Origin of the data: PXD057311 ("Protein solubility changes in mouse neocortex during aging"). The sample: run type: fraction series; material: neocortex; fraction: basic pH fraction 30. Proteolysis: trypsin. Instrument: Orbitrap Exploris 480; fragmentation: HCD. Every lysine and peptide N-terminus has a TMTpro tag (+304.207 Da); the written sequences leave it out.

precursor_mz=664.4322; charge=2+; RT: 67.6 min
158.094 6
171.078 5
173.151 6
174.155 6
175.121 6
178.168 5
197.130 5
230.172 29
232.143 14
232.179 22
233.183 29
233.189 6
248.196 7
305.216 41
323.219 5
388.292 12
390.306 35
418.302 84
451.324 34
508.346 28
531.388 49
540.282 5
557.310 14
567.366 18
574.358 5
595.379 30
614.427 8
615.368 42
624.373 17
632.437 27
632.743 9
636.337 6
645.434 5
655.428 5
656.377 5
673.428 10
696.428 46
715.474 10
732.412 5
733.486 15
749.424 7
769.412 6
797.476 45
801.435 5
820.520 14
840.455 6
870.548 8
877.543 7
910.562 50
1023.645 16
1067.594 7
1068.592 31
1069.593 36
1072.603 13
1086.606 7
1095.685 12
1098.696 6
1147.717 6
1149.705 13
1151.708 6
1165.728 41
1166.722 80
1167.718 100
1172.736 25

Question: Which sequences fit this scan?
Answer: LLTTSGK
How sure: almost certain
Also possible: none found

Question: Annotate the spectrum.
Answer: 305.216 [tag ion], 390.306 [a1], 418.302 [b1], 451.324 [y1], 508.346 [y2], 531.388 [b2], 595.379 [y3], 614.427 [b3-H2O], 632.437 [b3], 655.428 [precursor-H2O(2+)], 696.428 [y4], 715.474 [b4-H2O], 733.486 [b4], 797.476 [y5], 820.520 [b5], 877.543 [b6], 910.562 [y6]

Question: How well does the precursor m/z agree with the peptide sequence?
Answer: The calculated value is m/z 664.4257, and the resulting error is +9.8 ppm.